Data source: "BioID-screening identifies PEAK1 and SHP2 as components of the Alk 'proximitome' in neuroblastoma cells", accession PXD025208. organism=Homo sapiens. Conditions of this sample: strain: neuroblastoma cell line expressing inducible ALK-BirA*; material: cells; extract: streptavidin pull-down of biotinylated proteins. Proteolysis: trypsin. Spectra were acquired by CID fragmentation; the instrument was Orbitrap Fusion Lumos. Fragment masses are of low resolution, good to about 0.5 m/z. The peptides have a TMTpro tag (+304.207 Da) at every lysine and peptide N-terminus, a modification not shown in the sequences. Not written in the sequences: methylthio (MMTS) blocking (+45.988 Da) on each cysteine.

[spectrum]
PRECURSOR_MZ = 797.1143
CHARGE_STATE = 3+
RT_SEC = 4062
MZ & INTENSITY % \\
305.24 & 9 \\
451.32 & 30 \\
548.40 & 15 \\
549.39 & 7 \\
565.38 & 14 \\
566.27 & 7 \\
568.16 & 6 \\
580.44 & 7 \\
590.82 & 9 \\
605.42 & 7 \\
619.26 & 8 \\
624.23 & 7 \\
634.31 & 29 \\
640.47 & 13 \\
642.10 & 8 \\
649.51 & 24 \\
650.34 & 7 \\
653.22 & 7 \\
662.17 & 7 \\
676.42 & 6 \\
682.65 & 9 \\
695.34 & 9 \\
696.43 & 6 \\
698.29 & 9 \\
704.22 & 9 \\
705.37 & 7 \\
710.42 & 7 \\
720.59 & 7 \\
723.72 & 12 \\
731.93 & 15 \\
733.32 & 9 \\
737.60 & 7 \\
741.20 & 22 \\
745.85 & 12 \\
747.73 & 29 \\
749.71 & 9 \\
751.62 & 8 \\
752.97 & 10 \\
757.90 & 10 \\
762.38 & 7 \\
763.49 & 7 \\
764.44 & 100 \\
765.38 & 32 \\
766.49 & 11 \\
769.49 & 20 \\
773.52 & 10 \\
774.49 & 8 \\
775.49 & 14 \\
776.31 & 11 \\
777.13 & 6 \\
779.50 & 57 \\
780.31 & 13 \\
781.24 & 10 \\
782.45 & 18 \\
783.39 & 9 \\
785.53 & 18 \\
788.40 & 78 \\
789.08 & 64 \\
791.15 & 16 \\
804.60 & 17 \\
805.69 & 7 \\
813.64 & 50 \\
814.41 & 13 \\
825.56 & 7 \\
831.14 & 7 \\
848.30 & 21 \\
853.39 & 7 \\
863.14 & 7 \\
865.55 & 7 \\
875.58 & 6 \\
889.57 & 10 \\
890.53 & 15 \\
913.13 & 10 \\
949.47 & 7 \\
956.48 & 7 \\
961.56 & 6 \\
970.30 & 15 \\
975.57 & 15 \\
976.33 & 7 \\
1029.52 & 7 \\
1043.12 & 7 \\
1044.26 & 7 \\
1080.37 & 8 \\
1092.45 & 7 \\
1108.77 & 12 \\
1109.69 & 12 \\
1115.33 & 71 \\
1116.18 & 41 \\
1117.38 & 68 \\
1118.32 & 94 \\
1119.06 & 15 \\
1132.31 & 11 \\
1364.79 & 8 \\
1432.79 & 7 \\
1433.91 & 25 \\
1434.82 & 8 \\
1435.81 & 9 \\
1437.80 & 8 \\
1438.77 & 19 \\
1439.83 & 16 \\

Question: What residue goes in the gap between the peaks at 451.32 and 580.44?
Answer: Difference 129.12, in line with glutamate (E) (residue mass 129.04).

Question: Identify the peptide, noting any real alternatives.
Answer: STFSFSMTKPSEK
How sure: 0.95
Competing matches: -

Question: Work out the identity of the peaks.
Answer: 451.32: y1; 580.44: y2; 640.47: b3 or y6-18^2; 649.51: y6^2; 764.44: y4; 765.38: y4+i; 791.15: precursor-18^3; 804.60: b9-18^2; 813.64: b9^2; 875.58: y10^2; 961.56: b6; 970.30: b12^2; 1092.45: b7

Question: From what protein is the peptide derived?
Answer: Nuclear pore complex protein Nup153 (NUP153, P49790), residues 1149 to 1161.

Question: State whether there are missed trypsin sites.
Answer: None present.

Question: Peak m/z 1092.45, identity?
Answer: The annotation at m/z 1092.45 is b7, which stands for the first 7 residues (STFSFSM), charge 1+.